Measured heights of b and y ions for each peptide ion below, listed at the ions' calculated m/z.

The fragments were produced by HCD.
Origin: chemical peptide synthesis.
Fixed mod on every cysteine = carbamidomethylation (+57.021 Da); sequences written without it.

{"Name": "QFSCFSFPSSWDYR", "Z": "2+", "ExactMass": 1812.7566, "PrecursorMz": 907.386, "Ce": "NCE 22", "peak_list": [[175.119, 0.030, "y1"], [276.134, 0.130, "b2"], [338.182, 0.120, "y2"], [363.166, 0.060, "b3"], [453.209, 0.060, "y3"], [523.197, 0.040, "b4"], [639.289, 0.040, "y4"], [670.265, 0.050, "b5"], [726.321, 0.050, "y5"], [757.297, 0.050, "b6"], [769.822, 0.030, "y12 2+"], [813.353, 0.060, "y6"], [843.356, 0.010, "y13 2+"], [904.366, 0.120, "b7"], [910.405, 1.000, "y7"], [1057.474, 0.190, "y8"], [1144.506, 0.220, "y9"], [1291.574, 0.080, "y10"], [1451.605, 0.040, "y11"], [1476.589, 0.020, "b12"], [1538.637, 0.090, "y12"]]}

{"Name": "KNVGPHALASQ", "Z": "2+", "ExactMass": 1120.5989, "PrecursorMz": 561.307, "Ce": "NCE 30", "peak_list": [[147.076, 1.000, "y1"], [234.108, 0.800, "y2"], [243.145, 0.060, "b2"], [305.146, 0.180, "y3"], [317.177, 0.130, "b6 2+"], [342.214, 0.140, "b3"], [352.696, 0.370, "b7 2+"], [399.235, 0.050, "b4"], [409.238, 0.260, "b8 2+"], [418.230, 0.080, "y4"], [444.756, 0.420, "b9 2+"], [488.272, 0.370, "b10 2+"], [489.267, 0.080, "y5"], [626.326, 0.070, "y6"], [633.347, 0.160, "b6"], [704.384, 0.270, "b7"], [723.378, 0.100, "y7"], [780.400, 0.180, "y8"], [817.468, 0.340, "b8"], [879.468, 0.160, "y9"], [888.505, 0.490, "b9"], [975.537, 0.290, "b10"], [993.511, 0.210, "y10"]]}

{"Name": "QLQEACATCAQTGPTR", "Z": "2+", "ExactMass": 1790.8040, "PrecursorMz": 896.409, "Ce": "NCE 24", "peak_list": [[242.150, 0.110, "b2"], [370.208, 0.140, "b3"], [373.219, 0.150, "y3"], [430.241, 0.460, "y4"], [499.251, 0.160, "b4"], [531.289, 0.480, "y5"], [570.288, 0.160, "b5"], [659.347, 0.160, "y6"], [730.384, 0.320, "y7"], [775.838, 0.390, "y14 2+"], [890.415, 0.650, "y8"], [991.463, 0.770, "y9"], [1062.500, 0.710, "y10"], [1222.530, 1.000, "y11"], [1293.567, 0.480, "y12"], [1550.669, 0.110, "y14"]]}

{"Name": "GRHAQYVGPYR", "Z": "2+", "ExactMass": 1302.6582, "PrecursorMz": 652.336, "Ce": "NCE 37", "peak_list": [[175.119, 1.000, "y1"], [214.130, 0.260, "b2"], [357.178, 0.080, "b6 2+"], [422.226, 0.080, "b4"], [492.257, 0.260, "y4"], [545.775, 0.240, "y9 2+"], [550.284, 0.090, "b5"], [591.325, 0.120, "y5"], [713.348, 0.100, "b6"], [754.388, 0.240, "y6"], [812.416, 0.130, "b7"], [869.438, 0.230, "b8"], [882.447, 0.350, "y7"], [953.484, 0.490, "y8"], [1090.543, 0.610, "y9"]]}